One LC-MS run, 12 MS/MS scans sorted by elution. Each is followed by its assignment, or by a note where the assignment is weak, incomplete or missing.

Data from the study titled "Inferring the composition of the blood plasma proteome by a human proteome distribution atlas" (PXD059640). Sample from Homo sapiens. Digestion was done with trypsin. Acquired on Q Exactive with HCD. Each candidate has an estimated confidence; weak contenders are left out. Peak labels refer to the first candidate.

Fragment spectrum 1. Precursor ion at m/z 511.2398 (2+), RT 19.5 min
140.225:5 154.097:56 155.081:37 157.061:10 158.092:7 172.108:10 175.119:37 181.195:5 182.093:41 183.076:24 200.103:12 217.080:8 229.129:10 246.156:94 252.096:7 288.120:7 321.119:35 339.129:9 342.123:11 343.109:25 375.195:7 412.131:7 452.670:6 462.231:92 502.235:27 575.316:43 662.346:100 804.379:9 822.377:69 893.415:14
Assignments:
- 175.119: y1 +R
- 246.156: y2 +A
- 375.195: y3 +E
- 462.231: y4 +S
- 575.316: y5 +I
- 662.346: y6 +S
- 822.377: y7 +C[+57.0215]
- 893.415: y8 +A
- 200.103: b2 +QA
- 158.092: y1-NH3
- 229.129: y2-NH3
- 182.093: b2-H2O
- 183.076: b2-NH3
- 342.123: b3-H2O
- 343.109: b3-NH3
- 172.108: a2
- 502.235: prec-H2O 2+
- 217.080: int(SE)
- 288.120: int(SEA)
Candidate: QAC[+57.0215]SISEAR - secure
Formula: C39H68N14O16S
Monoisotopic mass: 1020.4658 Da
Error: -0.8 ppm
Bond coverage: 8 of 8
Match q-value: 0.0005
Precursor neutral mass: 1020.465 Da
Peptide ends: one end was not made by the enzyme
Order not shown by the fragments: none

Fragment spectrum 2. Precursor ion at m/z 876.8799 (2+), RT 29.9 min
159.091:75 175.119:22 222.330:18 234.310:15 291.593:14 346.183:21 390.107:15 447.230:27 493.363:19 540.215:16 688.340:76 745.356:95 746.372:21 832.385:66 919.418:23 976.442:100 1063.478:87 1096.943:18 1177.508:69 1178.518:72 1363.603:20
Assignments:
- 175.119: y1 +R
- 346.183: y3 +GN
- 447.230: y4 +T
- 688.340: y7 +PGS
- 745.356: y8 +G
- 832.385: y9 +S
- 919.418: y10 +S
- 976.442: y11 +G
- 1063.478: y12 +S
- 1177.508: y13 +N
- 1363.603: y14 +W
- 159.091: imm W
- 1178.518: y13 M+1
Candidate: SSAGSWNSGSSGPGSTGNR - secure
Formula: C68H105N25O30
Monoisotopic mass: 1751.7459 Da
Error: -0.4 ppm
Bond coverage: 11 of 18
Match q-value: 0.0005
Precursor neutral mass: 1751.745 Da
Peptide ends: one end was not made by the enzyme
Order not shown by the fragments: S1-S5, P13-S15, G17-N18

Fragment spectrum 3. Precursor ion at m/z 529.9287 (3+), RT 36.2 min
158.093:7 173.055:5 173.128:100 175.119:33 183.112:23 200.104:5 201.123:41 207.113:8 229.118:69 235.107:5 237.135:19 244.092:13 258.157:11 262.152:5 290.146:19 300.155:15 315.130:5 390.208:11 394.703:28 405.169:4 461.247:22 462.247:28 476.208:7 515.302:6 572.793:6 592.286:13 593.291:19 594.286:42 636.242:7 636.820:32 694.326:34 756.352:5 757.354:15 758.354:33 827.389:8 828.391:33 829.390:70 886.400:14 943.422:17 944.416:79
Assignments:
- 175.119: y1 +R
- 515.302: y4 +RSP
- 258.157: y4 2+
- 394.703: y7 2+ +SAD
- 572.793: y11 2+
- 636.820: y13 2+ +GA
- 694.326: y14 2+ +D
- 201.123: b2 +SL
- 158.093: y1-NH3
- 886.400: y8-NH3
- 183.112: b2-H2O
- 173.128: a2
- 200.104: int(GAA)
- 244.092: int(DGA)
- 315.130: int(DGAA)
Candidate: SLDGAAAVDSADRSPR - probable
Formula: C63H106N22O26
Monoisotopic mass: 1586.7649 Da
Error: -0.4 ppm
Bond coverage: 6 of 15
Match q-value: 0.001
Precursor neutral mass: 1586.764 Da
Order not shown by the fragments: S1-L2, G4-A5, A6-D9, S10-D12, R13-P15

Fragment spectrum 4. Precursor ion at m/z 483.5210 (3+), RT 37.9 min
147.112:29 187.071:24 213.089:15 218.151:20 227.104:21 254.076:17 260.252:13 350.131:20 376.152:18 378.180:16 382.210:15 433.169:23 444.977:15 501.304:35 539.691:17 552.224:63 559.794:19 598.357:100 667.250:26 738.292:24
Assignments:
- 147.112: y1 +K
- 218.151: y2 +A
- 378.180: y3 +C[+57.0215]
- 552.224: y4 +C[+71.0371]
- 667.250: y5 +D
- 738.292: y6 +A
- 213.089: b2-H2O
- 376.152: b3-H2O
- 433.169: b4-H2O
- 187.071: int(GE)
Candidate: ETYGEMADC[+71.0371]C[+57.0215]AK - probable
Formula: C57H89N15O23S3
Monoisotopic mass: 1447.5418 Da
Error: -0.4 ppm
Bond coverage: 6 of 11
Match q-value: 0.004
Precursor neutral mass: 1447.541 Da
Order not shown by the fragments: E1-M6

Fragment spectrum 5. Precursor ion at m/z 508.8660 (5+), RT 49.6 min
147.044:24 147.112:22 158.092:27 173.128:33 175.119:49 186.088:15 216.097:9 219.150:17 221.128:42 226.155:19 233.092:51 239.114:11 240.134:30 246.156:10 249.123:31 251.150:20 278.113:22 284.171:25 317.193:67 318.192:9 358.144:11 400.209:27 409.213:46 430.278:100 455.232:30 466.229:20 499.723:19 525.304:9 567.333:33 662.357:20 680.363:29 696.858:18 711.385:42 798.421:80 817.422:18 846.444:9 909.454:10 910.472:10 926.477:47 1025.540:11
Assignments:
- 175.119: y1 +R
- 246.156: y2 +A
- 317.193: y3 +A
- 430.278: y4 +L
- 567.333: y5 +H
- 284.171: y5 2+
- 711.385: y7 +GS
- 798.421: y8 +S
- 926.477: y9 +Q
- 1025.540: y10 +V
- 278.113: b2 +YN
- 158.092: y1-NH3
- 909.454: y9-NH3
- 455.232: y9-NH3 2+
- 696.858: y13-H2O 2+
- 186.088: int(NA)
- 216.097: int(QS)
- 221.128: int(TF-CO)
- 226.155: int(KP)
- 239.114: int(HT)
- 249.123: int(TF)
- 251.150: int(IH)
- 525.304: int(PKN[+0.9840]AI)
- 662.357: int(PKN[+0.9840]AIH)
Candidate: YNAEKPKN[+0.9840]AIHTFVQSGSHLAAR - favoured; or YN[+0.9840]AEKPKNAIHTFVQSGSHLAAR - outside chance
Precursor neutral mass: 2539.294 Da

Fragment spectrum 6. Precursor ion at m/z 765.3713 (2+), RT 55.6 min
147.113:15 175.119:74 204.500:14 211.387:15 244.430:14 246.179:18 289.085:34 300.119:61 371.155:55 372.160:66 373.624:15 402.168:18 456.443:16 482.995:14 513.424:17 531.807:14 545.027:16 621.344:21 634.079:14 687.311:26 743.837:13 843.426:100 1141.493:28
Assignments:
- 175.119: y1 +R
- 843.426: y8
- 289.085: b2 +[+27.9949]-ME
- 402.168: b3 +L
- 687.311: b5 +ER
- 1141.493: b10
Candidate: [+27.9949]-MELERPGGNEITR - uncertain
Precursor neutral mass: 1528.728 Da

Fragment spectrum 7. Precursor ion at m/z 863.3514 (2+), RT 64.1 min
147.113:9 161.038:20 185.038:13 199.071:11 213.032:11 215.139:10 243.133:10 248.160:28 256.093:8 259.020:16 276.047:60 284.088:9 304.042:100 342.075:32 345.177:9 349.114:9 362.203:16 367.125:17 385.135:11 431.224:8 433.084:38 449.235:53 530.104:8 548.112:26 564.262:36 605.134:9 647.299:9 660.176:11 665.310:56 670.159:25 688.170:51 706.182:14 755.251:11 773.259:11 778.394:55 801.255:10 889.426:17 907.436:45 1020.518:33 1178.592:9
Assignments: -
Candidate: none found
Precursor neutral mass: 1724.688 Da

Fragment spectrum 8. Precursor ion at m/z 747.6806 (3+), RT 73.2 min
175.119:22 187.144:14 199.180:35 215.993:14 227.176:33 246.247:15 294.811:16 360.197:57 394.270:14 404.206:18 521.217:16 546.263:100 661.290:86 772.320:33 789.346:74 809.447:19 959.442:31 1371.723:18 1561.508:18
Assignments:
- 175.119: y1 +R
- 360.197: y3 +GQ
- 546.263: y5 +GE
- 661.290: y6 +N[+0.9840]
- 789.346: y7 +Q
- 227.176: b2 +LL
- 772.320: y7-NH3
- 199.180: a2
Candidate: LLIDEYYNEEGLQN[+0.9840]GEGQR - probable
Formula: C96H145N25O37
Monoisotopic mass: 2240.0233 Da
Error: -1.5 ppm
Bond coverage: 6 of 18
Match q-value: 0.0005
Precursor neutral mass: 2240.020 Da
Order not shown by the fragments: I3-L12, G15-E16, G17-Q18

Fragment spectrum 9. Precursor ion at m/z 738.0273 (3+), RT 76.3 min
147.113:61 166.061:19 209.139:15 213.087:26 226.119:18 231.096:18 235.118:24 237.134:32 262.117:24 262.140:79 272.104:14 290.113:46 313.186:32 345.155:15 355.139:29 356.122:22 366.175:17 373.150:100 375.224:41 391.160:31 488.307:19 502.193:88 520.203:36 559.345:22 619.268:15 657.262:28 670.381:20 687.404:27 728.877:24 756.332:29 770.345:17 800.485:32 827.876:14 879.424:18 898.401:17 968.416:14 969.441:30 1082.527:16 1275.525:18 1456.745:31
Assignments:
- 147.113: y1 +K
- 262.140: y2 +D
- 375.224: y3 +L
- 488.307: y4 +L
- 559.345: y5 +A
- 687.404: y6 +Q
- 800.485: y7 +I
- 1456.745: y13
- 728.877: y13 2+
- 290.113: b2 +[+27.9949]-NF
- 391.160: b3 +T
- 520.203: b4 +E
- 619.268: b5 +V
- 756.332: b6 +H
- 968.416: b8 +PD
- 1275.525: b11 +YGS
- 670.381: y6-NH3
- 272.104: b2-H2O
- 373.150: b3-H2O
- 502.193: b4-H2O
- 262.117: a2
- 209.139: int(VH-CO)
- 213.087: int(PD)
- 231.096: int(TE)
- 235.118: int(HP)
- 237.134: int(VH)
- 313.186: int(IQA)
- 366.175: int(EVH)
- 657.262: int(PDYGSH)
Candidate: [+27.9949]-NFTEVHPDYGSHIQALLDK - probable
Formula: C99H146N26O32
Monoisotopic mass: 2211.0596 Da
Error: +0.2 ppm
Bond coverage: 14 of 18
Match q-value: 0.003
Precursor neutral mass: 2211.060 Da
Order not shown by the fragments: N1-F2, P7-D8, Y9-S11

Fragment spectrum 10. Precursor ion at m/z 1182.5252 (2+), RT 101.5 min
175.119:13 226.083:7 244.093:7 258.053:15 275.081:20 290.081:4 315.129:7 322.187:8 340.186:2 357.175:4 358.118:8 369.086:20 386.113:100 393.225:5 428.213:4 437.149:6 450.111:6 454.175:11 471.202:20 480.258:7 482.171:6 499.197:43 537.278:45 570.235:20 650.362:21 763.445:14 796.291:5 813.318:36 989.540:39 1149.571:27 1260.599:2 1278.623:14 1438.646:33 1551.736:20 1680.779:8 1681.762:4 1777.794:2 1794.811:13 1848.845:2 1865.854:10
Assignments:
- 175.119: y1 +R
- 322.187: y2 +F
- 393.225: y3 +A
- 480.258: y4 +S
- 537.278: y5 +G
- 650.362: y6 +L
- 763.445: y7 +L
- 989.540: y9 +PE
- 1149.571: y10 +C[+57.0215]
- 1278.623: y11 +E
- 1438.646: y12 +C[+57.0215]
- 1551.736: y13 +L
- 1680.779: y14 +E
- 1794.811: y15 +N
- 1865.854: y16 +A
- 275.081: b2 +C[+57.0215]N
- 386.113: b3 +Q[-17.0265]
- 499.197: b4 +I
- 570.235: b5 +A
- 813.318: b7 +NE
- 1260.599: y11-H2O
- 1777.794: y15-NH3
- 258.053: b2-NH3
- 369.086: b3-NH3
- 482.171: b4-NH3
- 796.291: b7-NH3
- 358.118: a3
- 471.202: a4
- 226.083: int(NQ[-17.0265])
- 244.093: int(NE)
- 290.081: int(C[+57.0215]E)
- 315.129: int(ANE)
- 340.186: int(PEL)
- 357.175: int(NEL)
- 428.213: int(IANE)
- 450.111: int(C[+57.0215]EC[+57.0215])
Candidate: C[+57.0215]NQ[-17.0265]IANELC[+57.0215]EC[+57.0215]PELLGSAFR - uncertain; or C[+57.0215]N[-17.0265]QIANELC[+57.0215]EC[+57.0215]PELLGSAFR - outside chance
These differ only in where the modification sits.
Precursor neutral mass: 2363.036 Da

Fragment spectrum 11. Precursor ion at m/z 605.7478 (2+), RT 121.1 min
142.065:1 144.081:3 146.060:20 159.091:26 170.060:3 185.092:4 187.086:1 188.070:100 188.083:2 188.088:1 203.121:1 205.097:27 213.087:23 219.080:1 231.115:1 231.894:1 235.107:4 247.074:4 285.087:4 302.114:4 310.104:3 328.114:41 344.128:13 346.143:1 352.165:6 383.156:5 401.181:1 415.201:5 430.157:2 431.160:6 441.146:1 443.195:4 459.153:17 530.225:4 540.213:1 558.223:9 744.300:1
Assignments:
- 205.097: y1 +W
- 352.165: y2 +F
- 213.087: b2 +DP
- 328.114: b3 +D
- 459.153: b4 +M
- 558.223: b5 +V
- 744.300: b6 +W
- 187.086: y1-H2O
- 310.104: b3-H2O
- 441.146: b4-H2O
- 540.213: b5-H2O
- 185.092: a2
- 431.160: a4
- 530.225: a5
- 203.121: int(MV-CO)
- 219.080: int(DM-CO)
- 231.115: int(MV)
- 247.074: int(DM)
- 302.114: int(WD)
- 344.128: int(PDM)
- 346.143: int(DMV)
- 401.181: int(VWD)
- 443.195: int(PDMV)
- 159.091: imm W
Candidate: DPDMVWDFW - secure
Formula: C58H71N11O16S
Monoisotopic mass: 1209.4801 Da
Error: +0.8 ppm
Bond coverage: 7 of 8
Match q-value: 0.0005
Precursor neutral mass: 1209.481 Da
Peptide ends: one end was not made by the enzyme
Order not shown by the fragments: D1-P2

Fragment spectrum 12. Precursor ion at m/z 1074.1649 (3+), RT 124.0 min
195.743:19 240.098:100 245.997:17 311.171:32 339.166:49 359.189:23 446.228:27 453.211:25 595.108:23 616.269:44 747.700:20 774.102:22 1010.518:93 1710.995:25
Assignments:
- 359.189: y3 +PDK
- 446.228: y4 +S
- 1010.518: y10
- 240.098: b2 +[+27.9949]-NP
- 339.166: b3 +V
- 453.211: b4 +N
- 616.269: b5 +Y
- 311.171: a3
Candidate: [+27.9949]-NPVNYFAEVEQIAFDPSNM[+15.9949]PPGIEASPDK - uncertain
Precursor neutral mass: 3219.473 Da